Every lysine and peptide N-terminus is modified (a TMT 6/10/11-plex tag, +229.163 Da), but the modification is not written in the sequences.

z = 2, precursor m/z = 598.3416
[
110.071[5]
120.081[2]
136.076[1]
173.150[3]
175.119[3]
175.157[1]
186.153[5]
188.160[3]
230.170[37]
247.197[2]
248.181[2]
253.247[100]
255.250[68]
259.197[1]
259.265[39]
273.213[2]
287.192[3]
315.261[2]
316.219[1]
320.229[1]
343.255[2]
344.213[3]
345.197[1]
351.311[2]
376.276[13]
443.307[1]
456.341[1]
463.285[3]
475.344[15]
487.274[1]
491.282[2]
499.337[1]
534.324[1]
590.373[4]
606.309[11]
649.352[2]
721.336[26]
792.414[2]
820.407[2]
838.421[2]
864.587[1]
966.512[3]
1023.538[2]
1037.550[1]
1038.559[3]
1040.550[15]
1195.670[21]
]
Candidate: GGFDDVK (99%)
Mods: only the fixed ones; Calculated monoisotopic mass: 1194.6650 Da; Share of listed intensity explained: 35%; Backbone bonds with an ion: 6 of 6; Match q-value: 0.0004; Protein match: 2-oxoglutarate dehydrogenase, mitochondrial (KIW84_035600, A0A9D4Y1Z3); Location: 978-984; Observed mass: 1194.669 Da; Residues the ladder does not order: none
Explained peaks: immonium F (120.081), tag ion (230.170), a1 (259.197), b1 (287.192), a2 (316.219), b2 (344.213), y1 (376.276), a3 (463.285), y2 (475.344), b3 (491.282), y3 (590.373), b4 (606.309), b5 (721.336), a6 (792.414), b6 (820.407), parent (1195.670)

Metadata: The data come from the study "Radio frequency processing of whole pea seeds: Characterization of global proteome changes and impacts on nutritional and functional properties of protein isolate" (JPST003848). Derived from Lathyrus oleraceus subsp. oleraceus. Sample conditions: material: seed protein isolate. The protease here was trypsin. The mass spectrometer was Q Exactive.